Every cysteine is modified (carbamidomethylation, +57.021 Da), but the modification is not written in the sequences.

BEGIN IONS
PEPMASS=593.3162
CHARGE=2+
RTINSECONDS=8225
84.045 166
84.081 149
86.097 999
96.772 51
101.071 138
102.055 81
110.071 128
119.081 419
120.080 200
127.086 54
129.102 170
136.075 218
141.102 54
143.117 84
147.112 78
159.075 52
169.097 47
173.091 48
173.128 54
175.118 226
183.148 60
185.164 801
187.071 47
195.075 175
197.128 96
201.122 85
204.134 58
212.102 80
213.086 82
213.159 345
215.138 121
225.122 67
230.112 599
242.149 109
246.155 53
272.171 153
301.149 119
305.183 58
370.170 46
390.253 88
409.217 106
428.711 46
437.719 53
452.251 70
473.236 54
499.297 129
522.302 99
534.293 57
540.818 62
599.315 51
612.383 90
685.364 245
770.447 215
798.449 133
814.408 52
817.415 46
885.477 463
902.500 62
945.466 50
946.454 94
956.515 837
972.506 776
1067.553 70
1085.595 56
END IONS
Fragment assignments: imm(L/I) 86.097, y8 956.515, b2 230.112, y7 885.477, y5 685.364, y1 175.118, imm(Y) 136.075, imm(Q-NH3) 84.045, imm(Q) 101.071, y6 798.449, b3 301.149, y3 409.217, y4 522.302, internal-SL 201.122, b2-NH3 213.086, b2-H2O 212.102, y9-NH3 1067.553, internal-SL-CO 173.128, y2 246.155, internal-AS 159.075, b4-H2O 370.170
Assignment: TQASLYLYAR [0.99]
Modifications: none; Calculated monoisotopic mass: 1184.6190 Da; Precursor error: -0.9 ppm; Explained intensity: 46%; Bond coverage: 8 of 9; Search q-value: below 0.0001; Residues the ladder does not order: T1-Q2
Probably mixed in: VLSDGTINLPR, 2+, precursor 592.83. Ions: b2 213.159, y2 272.171, y4 499.297, y5 612.383, y7 770.447, y9 972.506, y10 1085.595

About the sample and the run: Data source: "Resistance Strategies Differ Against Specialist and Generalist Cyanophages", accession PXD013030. The sample: organism: Synechococcus; treatment: cyanophage infection. Proteins were proteolysed with trypsin. Setup: Q Exactive, HCD.